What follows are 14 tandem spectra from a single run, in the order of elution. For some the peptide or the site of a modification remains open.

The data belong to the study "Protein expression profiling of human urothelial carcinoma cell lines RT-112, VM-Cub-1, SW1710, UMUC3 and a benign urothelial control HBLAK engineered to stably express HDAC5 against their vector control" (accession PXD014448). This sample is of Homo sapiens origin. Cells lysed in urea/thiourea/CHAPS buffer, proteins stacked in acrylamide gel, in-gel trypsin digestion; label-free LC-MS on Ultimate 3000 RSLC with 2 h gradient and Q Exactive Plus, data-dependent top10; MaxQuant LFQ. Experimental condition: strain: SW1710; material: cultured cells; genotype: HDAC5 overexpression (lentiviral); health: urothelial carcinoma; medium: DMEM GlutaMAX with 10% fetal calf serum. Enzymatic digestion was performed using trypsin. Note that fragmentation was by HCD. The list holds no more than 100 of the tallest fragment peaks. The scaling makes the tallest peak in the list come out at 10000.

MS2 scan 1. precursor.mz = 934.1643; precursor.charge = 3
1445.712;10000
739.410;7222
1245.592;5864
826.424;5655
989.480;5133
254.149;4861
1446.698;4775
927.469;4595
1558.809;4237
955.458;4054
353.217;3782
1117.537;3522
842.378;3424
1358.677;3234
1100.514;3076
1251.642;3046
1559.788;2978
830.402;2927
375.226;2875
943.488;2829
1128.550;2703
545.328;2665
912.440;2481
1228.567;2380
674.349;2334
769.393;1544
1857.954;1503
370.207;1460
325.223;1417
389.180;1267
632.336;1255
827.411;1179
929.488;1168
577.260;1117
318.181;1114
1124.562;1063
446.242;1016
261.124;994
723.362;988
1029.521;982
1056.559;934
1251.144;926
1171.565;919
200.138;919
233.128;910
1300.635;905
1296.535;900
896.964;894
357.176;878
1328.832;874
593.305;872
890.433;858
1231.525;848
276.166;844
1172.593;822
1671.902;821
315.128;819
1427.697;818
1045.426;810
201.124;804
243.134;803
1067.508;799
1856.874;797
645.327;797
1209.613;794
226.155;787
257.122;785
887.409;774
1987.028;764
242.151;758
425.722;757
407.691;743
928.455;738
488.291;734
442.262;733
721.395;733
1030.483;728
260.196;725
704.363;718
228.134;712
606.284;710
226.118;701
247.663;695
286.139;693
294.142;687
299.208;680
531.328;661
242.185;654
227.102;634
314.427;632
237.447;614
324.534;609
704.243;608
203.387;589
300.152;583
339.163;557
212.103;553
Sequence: GLKPGVVYEGQLISIQQYGHQEVTR via the M+1 peak
Certainty: 80%
Also possible: GLKPGVVYEGQ(deam)LISIQQYGHQEVTR - 5%
A deamidated peptide is hard to tell from a heavier isotope of the unmodified one.
Annotation under the best match: {"254.149": "int. PGV", "276.166": "y2", "299.208": "b3", "315.128": "int. EGQ", "353.217": "int. PGVV", "357.176": "int. QEV", "370.207": "int. IQQ", "442.262": "int. QLIS", "632.336": "y5", "645.327": "int. PGVVYE", "721.395": "b14++", "723.362": "y12++", "769.393": "y6", "826.424": "y7", "989.480": "y8", "1100.514": "y9-NH3", "1117.537": "y9", "1124.562": "y19++", "1228.567": "y10-NH3", "1245.592": "y10", "1251.144": "y22++", "1251.642": "y22++ isotope", "1358.677": "y11", "1427.697": "y12-H2O", "1445.712": "y12", "1558.809": "y13", "1671.902": "y14"}

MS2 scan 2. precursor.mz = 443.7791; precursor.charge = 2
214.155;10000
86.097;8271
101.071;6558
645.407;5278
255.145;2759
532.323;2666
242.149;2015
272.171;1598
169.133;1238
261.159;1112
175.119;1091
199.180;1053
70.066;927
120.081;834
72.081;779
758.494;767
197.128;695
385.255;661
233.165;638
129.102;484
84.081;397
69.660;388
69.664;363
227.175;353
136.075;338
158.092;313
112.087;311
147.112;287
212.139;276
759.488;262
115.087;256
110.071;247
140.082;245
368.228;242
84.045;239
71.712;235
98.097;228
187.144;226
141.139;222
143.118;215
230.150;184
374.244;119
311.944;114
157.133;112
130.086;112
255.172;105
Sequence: QILLPFR
Certainty: 45%
Annotation: {"70.066": "imm(P)", "84.045": "imm(Q-NH3)", "86.097": "imm(L/I)", "101.071": "a1", "112.087": "imm(R-NH3)", "120.081": "imm(F)", "158.092": "y1-NH3", "175.119": "y1", "199.180": "int. IL-CO", "214.155": "a2", "227.175": "int. IL", "242.149": "b2", "532.323": "y4", "645.407": "y5", "758.494": "y6"}

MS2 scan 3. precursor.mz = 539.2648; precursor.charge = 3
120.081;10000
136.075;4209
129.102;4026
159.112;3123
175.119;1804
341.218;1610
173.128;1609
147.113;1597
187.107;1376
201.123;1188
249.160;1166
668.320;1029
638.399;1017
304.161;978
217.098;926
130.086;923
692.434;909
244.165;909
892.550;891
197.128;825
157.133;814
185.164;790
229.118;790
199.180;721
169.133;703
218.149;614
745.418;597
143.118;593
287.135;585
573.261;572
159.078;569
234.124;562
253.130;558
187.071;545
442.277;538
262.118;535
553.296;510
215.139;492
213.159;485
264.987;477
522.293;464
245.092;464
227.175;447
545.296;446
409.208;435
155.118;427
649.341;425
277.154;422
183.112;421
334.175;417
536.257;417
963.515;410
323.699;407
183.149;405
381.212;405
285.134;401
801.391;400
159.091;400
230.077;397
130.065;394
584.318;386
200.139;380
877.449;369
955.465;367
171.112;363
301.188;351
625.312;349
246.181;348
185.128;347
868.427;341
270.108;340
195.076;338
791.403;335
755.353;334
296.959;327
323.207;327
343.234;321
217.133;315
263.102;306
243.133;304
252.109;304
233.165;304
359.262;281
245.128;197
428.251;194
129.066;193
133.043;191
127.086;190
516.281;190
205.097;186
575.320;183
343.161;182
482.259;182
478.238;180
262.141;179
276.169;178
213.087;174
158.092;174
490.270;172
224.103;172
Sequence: LLELFEDDSDPPPK via the M+1 peak
Certainty: 60%
Annotation: {"120.081": "imm(F)", "129.102": "y1-H2O", "130.086": "y1-NH3", "147.113": "y1", "171.112": "y3++", "199.180": "a2", "227.175": "b2", "244.165": "y2", "277.154": "y5++", "323.207": "y3-H2O", "341.218": "y3", "553.296": "y5", "745.418": "b6", "755.353": "y7"}

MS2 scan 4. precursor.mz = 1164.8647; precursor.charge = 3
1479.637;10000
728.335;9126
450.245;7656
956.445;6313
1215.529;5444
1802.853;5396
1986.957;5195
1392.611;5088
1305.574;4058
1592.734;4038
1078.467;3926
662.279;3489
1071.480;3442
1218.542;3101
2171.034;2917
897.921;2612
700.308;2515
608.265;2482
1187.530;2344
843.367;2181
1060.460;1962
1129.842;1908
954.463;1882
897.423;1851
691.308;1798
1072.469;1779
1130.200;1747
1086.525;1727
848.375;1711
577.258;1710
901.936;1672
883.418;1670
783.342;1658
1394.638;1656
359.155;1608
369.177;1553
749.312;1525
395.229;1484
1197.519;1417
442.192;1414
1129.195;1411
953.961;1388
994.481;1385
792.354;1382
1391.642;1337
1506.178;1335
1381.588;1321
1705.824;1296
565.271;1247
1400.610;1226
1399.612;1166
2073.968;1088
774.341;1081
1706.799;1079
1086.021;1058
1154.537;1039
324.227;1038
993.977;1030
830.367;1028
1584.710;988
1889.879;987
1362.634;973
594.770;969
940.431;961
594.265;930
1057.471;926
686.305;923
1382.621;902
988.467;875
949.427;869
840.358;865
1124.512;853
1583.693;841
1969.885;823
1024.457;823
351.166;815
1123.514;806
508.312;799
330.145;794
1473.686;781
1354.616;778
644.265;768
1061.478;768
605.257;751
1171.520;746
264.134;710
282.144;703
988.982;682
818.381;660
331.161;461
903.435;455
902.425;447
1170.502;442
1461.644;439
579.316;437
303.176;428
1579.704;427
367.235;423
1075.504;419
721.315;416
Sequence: IEAEVEVVEMHDSDISAYTYERTLMM(ox)EQR via the M+2 peak
Certainty: 20%
Also possible: IEAEVEVVEMHDSDISAYTYERTLM(ox)MEQR via the M+2 peak - 20%
These differ only in where the modification sits.
Annotation under the best match: {"303.176": "y2", "691.308": "b12++", "728.335": "y11-H2O++", "783.342": "b14-H2O++", "792.354": "b14++", "883.418": "b16-H2O++", "897.921": "y14++", "954.463": "y15++", "1354.616": "y10-H2O", "1382.621": "b24-NH3++", "1473.686": "y11", "1583.693": "b14", "1889.879": "y15-H2O"}

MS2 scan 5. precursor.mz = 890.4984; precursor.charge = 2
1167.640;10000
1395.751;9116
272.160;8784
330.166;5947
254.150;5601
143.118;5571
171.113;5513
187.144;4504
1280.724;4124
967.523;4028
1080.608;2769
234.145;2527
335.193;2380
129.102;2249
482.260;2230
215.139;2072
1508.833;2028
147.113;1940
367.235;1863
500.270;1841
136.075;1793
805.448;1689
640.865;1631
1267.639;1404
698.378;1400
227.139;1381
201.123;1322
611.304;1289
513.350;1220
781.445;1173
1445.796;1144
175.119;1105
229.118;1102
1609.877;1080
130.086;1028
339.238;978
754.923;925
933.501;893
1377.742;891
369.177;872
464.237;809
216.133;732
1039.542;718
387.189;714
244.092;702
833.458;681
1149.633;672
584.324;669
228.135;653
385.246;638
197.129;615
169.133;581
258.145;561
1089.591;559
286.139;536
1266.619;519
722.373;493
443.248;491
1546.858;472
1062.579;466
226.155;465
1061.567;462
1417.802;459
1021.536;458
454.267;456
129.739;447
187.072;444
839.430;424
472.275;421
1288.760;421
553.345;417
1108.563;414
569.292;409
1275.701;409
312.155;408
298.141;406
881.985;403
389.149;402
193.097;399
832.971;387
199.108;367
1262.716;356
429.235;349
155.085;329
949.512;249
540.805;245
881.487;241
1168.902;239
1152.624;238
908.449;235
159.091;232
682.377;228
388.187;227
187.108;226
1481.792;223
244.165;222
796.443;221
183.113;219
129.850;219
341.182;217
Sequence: GITIDISLWK(me3)FETSK
Certainty: 90%
Mass error: +0.2 ppm
Annotation: {"129.102": "y1-H2O", "130.086": "y1-NH3", "143.118": "a2", "147.113": "y1", "159.091": "imm(W)", "171.113": "b2", "183.113": "int. IS-H2O", "187.144": "int. IT-CO", "197.129": "int. IT-H2O", "201.123": "int. IS", "215.139": "int. IT", "216.133": "y2-H2O", "229.118": "int. ID", "234.145": "y2", "244.165": "a3", "254.150": "b3-H2O", "272.160": "b3", "312.155": "int. TID-H2O", "330.166": "int. TID", "335.193": "y3", "367.235": "b4-H2O", "385.246": "b4", "429.235": "int. IDIS", "443.248": "int. ITID", "464.237": "y4", "472.275": "a5", "482.260": "b5-H2O", "500.270": "b5", "540.805": "y8++", "584.324": "y9++", "611.304": "y5", "640.865": "y10++", "682.377": "b7-H2O", "698.378": "y11++", "754.923": "y12++", "781.445": "y6", "796.443": "y13-H2O++", "805.448": "y13++", "881.487": "precursor-H2O++", "881.985": "precursor-NH3++", "949.512": "y7-H2O", "967.523": "y7", "1080.608": "y8", "1149.633": "y9-H2O", "1167.640": "y9", "1262.716": "y10-H2O", "1280.724": "y10", "1377.742": "y11-H2O", "1395.751": "y11", "1417.802": "a12", "1445.796": "b12", "1508.833": "y12", "1546.858": "b13", "1609.877": "y13"}

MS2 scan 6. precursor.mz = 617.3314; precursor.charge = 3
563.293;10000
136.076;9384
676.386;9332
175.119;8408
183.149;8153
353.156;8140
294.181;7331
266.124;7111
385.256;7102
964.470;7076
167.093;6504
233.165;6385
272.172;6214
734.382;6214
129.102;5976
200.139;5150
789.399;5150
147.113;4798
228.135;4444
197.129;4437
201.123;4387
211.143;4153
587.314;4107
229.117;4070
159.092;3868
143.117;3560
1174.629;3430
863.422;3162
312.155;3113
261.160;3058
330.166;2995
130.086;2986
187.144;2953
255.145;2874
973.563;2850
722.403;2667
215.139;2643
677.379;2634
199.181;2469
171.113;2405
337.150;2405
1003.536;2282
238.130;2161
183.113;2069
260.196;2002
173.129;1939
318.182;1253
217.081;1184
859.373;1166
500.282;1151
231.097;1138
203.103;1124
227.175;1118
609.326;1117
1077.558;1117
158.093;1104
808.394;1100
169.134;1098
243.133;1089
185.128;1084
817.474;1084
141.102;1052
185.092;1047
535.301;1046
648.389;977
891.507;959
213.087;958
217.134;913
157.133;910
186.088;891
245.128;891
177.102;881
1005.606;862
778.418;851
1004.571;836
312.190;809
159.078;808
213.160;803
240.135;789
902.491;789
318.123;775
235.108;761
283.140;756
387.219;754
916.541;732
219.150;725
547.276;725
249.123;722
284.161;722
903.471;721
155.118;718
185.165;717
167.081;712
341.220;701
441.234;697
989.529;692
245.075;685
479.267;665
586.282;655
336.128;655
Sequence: (cam)-HASPILPITEFSDIPR
Certainty: 65%
Also possible: H(cam)ASPILPITEFSDIPR - 5%
These differ only in where the modification sits.
Annotation under the best match: {"158.093": "y1-NH3", "167.093": "a1", "175.119": "y1", "238.130": "a2", "255.145": "y2-NH3", "266.124": "b2", "272.172": "y2", "294.181": "int. PIT-H2O", "312.190": "int. PIT", "353.156": "b3", "385.256": "y3", "387.219": "b7++", "441.234": "int. PITE", "500.282": "y4", "535.301": "a5", "563.293": "b5", "587.314": "y5", "734.382": "y6", "863.422": "y7", "964.470": "y8", "1077.558": "y9"}

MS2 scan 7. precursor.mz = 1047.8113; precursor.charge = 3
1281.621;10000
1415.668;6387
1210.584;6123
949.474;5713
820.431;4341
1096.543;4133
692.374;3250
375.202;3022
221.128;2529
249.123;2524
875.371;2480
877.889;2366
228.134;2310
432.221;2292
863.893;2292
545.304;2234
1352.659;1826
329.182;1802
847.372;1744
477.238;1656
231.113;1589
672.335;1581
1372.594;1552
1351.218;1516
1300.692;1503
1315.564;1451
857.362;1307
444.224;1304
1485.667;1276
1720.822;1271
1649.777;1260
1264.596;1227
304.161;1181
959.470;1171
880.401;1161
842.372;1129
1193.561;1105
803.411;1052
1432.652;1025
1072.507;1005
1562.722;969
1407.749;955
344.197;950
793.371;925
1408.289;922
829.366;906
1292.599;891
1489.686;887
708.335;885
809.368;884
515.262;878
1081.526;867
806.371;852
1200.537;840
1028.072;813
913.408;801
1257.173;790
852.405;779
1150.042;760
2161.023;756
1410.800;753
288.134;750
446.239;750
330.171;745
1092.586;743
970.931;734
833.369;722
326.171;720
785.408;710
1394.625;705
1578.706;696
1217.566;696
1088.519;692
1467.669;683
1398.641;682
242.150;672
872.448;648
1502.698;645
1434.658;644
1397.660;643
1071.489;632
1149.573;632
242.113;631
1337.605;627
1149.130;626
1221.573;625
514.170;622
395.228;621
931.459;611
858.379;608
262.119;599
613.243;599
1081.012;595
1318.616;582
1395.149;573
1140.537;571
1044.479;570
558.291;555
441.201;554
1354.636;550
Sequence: N(deam)VMFVFFQGETFDYIGSSRMVYDMEK
Certainty: 20%
Also possible: NVMFVFFQGETFDYIGSSRMVYDMEK via the M+1 peak - 15%
A deamidated peptide is hard to tell from a heavier isotope of the unmodified one.
Annotation under the best match: {"708.335": "y12++", "847.372": "y14++", "1071.489": "b9", "1140.537": "y9-H2O", "1200.537": "b10", "1397.660": "y12-H2O", "1398.641": "y23++", "1415.668": "y12", "1578.706": "y13"}

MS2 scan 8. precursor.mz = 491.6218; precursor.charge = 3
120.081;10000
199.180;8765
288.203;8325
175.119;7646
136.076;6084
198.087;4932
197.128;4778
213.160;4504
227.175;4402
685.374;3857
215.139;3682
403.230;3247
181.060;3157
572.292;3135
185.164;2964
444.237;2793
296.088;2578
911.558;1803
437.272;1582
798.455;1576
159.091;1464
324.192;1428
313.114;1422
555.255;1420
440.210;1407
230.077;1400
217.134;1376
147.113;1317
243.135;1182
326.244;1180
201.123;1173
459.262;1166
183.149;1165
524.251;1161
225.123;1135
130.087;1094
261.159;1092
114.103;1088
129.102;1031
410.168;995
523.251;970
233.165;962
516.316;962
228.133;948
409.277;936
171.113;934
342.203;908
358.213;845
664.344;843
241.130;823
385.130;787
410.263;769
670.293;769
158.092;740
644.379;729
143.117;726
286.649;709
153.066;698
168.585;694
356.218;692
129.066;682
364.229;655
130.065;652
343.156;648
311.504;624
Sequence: TPFLLVGTQIDLR
Certainty: 85%
Mass error: +2.5 ppm
Annotation: {"120.081": "imm(F)", "158.092": "y1-NH3", "171.113": "a2", "175.119": "y1", "288.203": "y2", "326.244": "int. LLV", "342.203": "int. IDL", "358.213": "int. PFL", "403.230": "y3", "459.262": "b4", "516.316": "y4", "644.379": "y5"}

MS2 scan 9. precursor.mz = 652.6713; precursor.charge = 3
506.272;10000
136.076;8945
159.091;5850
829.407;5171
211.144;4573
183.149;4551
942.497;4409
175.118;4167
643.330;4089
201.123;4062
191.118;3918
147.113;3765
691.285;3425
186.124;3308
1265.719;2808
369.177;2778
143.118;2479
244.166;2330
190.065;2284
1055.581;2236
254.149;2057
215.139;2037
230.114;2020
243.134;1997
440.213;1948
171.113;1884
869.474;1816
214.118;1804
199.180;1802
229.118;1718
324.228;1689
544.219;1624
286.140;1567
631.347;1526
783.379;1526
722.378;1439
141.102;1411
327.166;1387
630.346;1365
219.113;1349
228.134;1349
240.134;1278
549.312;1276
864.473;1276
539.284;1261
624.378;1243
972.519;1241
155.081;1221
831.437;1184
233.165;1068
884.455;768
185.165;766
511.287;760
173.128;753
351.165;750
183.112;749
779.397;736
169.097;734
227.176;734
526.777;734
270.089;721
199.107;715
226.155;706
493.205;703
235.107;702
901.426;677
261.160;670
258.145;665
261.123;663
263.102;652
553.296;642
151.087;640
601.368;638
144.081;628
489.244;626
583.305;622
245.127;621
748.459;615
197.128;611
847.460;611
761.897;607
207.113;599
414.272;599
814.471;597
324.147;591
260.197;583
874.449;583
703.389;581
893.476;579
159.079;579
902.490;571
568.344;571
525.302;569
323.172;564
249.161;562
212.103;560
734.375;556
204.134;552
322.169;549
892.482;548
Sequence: (cam)-C(cam)PTQFPLILWHPYAR
Certainty: 70%
Annotation: {"136.076": "imm(Y)", "159.091": "imm(W)", "175.118": "y1", "190.065": "a1", "245.127": "y4-NH3++", "322.169": "y5++", "324.228": "int. PLI", "327.166": "int. PTQ", "489.244": "y4-NH3", "506.272": "y4", "544.219": "b4", "643.330": "y5", "691.285": "b5", "829.407": "y6", "901.426": "b7", "942.497": "y7", "1055.581": "y8", "1265.719": "y10"}

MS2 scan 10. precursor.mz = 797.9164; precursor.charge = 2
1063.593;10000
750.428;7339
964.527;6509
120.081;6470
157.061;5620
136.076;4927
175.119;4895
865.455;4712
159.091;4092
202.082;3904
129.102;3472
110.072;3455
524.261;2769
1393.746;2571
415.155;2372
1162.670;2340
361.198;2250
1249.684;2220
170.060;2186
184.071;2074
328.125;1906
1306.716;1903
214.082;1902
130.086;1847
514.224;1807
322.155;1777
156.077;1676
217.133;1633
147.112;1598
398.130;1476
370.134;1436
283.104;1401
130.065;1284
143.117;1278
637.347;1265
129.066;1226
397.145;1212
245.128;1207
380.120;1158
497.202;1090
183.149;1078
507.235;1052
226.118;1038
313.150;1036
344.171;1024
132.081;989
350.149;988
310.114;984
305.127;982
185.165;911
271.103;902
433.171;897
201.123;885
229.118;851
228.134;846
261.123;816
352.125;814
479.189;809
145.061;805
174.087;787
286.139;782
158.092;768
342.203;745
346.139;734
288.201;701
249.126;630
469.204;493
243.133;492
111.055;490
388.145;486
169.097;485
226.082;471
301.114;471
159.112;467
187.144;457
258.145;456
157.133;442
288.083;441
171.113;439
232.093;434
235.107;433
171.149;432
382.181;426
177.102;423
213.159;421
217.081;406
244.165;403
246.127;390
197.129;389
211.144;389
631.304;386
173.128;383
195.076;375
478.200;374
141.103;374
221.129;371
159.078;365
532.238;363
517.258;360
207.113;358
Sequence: (cam)-GSSGSVVVDLLYWR
Certainty: 70%
Annotation: {"136.076": "imm(Y)", "145.061": "int. SG", "158.092": "y1-NH3", "159.091": "imm(W)", "174.087": "a2", "175.119": "y1", "184.071": "b2-H2O", "201.123": "int. DL-CO", "202.082": "b2", "214.082": "int. SSG-H2O", "229.118": "int. DL", "232.093": "int. SSG", "271.103": "b3-H2O", "322.155": "int. YW-CO", "328.125": "b4-H2O", "342.203": "int. DLL", "344.171": "y2-NH3", "346.139": "b4", "350.149": "int. YW", "361.198": "y2", "415.155": "b5-H2O", "433.171": "b5", "507.235": "y3-NH3", "514.224": "b6-H2O", "524.261": "y3", "532.238": "b6", "631.304": "b7", "637.347": "y4", "750.428": "y5", "865.455": "y6", "964.527": "y7", "1063.593": "y8", "1162.670": "y9", "1249.684": "y10", "1306.716": "y11", "1393.746": "y12"}

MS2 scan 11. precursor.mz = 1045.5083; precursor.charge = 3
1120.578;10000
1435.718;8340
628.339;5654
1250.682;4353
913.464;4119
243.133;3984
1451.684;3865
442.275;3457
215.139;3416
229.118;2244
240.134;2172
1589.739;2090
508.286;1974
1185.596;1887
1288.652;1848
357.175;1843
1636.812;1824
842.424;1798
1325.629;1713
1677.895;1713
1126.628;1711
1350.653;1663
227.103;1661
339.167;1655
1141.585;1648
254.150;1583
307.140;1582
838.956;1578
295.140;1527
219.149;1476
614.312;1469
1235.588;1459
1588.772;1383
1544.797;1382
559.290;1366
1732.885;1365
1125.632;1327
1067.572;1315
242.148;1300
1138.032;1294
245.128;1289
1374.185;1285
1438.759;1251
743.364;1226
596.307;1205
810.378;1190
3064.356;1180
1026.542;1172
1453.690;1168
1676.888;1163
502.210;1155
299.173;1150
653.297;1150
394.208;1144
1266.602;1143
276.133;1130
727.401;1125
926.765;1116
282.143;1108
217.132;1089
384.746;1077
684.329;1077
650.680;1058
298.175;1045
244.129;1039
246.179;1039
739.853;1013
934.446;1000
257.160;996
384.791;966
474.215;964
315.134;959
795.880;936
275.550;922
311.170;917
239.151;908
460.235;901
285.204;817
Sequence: DLQKEIYDDLQ(deam)ALHTDDPLTWDYVAR
Certainty: 65%
Also possible: DLQKEIYDDLQALHTDDPLTWDYVAR via the M+1 peak - 15%
A deamidated peptide is hard to tell from a heavier isotope of the unmodified one.
Annotation under the best match: {"229.118": "b2", "339.167": "b3-H2O", "357.175": "b3", "508.286": "y4", "596.307": "b5-H2O", "614.312": "b5", "727.401": "b6", "842.424": "b14++", "1120.578": "y9", "1235.588": "y10", "1325.629": "y22++", "1350.653": "y11", "1451.684": "y12", "1453.690": "y24++"}

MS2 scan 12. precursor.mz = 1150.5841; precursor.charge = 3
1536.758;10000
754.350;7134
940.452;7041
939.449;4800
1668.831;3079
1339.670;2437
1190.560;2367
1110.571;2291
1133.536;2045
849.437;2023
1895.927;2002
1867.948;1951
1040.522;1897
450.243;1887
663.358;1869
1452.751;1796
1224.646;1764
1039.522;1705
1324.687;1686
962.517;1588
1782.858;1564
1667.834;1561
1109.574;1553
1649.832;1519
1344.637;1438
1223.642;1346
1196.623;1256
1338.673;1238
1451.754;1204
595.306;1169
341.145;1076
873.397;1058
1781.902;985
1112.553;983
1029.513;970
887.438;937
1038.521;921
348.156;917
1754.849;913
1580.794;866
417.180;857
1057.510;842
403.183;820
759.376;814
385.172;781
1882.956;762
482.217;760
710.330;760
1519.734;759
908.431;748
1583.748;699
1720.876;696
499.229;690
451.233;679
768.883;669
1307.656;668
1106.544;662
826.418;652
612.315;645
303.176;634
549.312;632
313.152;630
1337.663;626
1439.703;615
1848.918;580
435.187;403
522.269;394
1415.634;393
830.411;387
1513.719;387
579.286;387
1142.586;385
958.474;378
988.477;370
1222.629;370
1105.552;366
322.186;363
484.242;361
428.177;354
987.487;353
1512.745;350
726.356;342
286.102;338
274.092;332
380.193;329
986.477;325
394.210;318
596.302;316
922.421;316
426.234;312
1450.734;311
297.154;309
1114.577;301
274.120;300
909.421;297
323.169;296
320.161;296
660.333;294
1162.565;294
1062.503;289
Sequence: LDRN(deam)LWPFVSDPAPTASSQAAVSARFGHWHK
Certainty: 35%
Annotation: {"522.269": "b8++", "596.302": "b5-NH3", "826.418": "y15-NH3++", "1038.521": "y8", "1142.586": "b9", "1224.646": "y10", "1344.637": "b11", "1512.745": "b13", "1583.748": "b29++", "1668.831": "y15", "1781.902": "b16"}

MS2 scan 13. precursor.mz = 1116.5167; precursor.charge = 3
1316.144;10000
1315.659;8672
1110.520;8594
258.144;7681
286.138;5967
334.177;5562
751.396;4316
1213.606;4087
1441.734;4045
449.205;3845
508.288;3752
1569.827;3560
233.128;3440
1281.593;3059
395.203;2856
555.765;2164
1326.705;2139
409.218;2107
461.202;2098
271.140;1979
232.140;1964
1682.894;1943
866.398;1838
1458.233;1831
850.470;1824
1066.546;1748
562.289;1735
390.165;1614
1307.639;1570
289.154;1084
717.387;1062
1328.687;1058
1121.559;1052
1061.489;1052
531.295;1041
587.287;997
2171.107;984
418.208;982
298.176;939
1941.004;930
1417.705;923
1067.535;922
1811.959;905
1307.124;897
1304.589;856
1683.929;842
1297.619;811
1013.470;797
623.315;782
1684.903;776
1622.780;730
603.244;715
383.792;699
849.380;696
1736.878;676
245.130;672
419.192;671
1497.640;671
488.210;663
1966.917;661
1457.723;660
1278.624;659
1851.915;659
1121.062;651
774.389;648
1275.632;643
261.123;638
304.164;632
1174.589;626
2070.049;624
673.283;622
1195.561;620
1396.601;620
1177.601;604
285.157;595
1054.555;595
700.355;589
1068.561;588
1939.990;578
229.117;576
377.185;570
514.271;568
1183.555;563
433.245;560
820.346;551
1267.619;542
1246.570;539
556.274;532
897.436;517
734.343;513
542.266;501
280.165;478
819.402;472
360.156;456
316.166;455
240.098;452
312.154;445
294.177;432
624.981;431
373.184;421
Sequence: (cam)-DLYLASVFHATAFELDTDGNPFDQDIYGR
Certainty: 70%
Annotation: {"232.140": "y2", "258.144": "a2", "286.138": "b2", "316.166": "int. SVF-H2O", "334.177": "int. SVF", "360.156": "int. PFD", "395.203": "y3", "449.205": "b3", "488.210": "int. PFDQ", "508.288": "y4", "555.765": "y9++", "562.289": "b4", "603.244": "int. PFDQD", "623.315": "y5", "734.343": "y6-NH3", "849.380": "y7-NH3", "866.398": "y7", "1013.470": "y8", "1110.520": "y9", "1174.589": "b10", "1275.632": "b11", "1281.593": "y11", "1396.601": "y12", "1497.640": "y13", "1622.780": "b14"}

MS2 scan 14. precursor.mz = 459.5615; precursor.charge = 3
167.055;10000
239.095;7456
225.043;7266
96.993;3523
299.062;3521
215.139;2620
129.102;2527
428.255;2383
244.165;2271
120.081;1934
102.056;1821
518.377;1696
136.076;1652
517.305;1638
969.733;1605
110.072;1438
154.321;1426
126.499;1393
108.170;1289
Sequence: KKEEEEEETPK via the M+1 peak
Certainty: 50%
Annotation: {"102.056": "imm(E)", "129.102": "b2++", "244.165": "y2"}